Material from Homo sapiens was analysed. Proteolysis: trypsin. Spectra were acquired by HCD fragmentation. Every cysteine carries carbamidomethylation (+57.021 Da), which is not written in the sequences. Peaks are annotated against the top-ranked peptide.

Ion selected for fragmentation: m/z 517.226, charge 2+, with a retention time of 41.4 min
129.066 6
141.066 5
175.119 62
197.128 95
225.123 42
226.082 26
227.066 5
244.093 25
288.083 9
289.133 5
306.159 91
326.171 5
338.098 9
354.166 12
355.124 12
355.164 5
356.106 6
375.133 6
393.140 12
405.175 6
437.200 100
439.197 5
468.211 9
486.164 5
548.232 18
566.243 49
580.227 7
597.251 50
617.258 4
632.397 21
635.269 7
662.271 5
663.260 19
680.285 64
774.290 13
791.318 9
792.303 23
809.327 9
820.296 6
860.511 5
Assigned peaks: 175.12 (y1 +R), 306.16 (y2 +M), 437.20 (y3 +M), 566.24 (y4 +E), 680.29 (y5 +N), 809.33 (y6 +E), 225.12 (b2 +(-17.03)-QL), 354.17 (b3 +E), 468.21 (b4 +N), 597.25 (b5 +E), 289.13 (y2-NH3), 548.23 (y4-H2O), 662.27 (y5-H2O), 663.26 (y5-NH3), 791.32 (y6-H2O), 792.30 (y6-NH3), 580.23 (b5-NH3), 197.13 (a2), 326.17 (a3), 226.08 (int. EN-H2O), 244.09 (int. EN), 375.13 (int. NEM)
First choice: (-17.03)-QLENEMMR
Match confidence: 99%
PTMs: cyclisation to pyroglutamate on the N-terminus; Chemical formula: C41H68N12O15S2; Monoisotopic mass: 1032.4369 Da; Explained intensity: 84%; Bond coverage: 6 of 7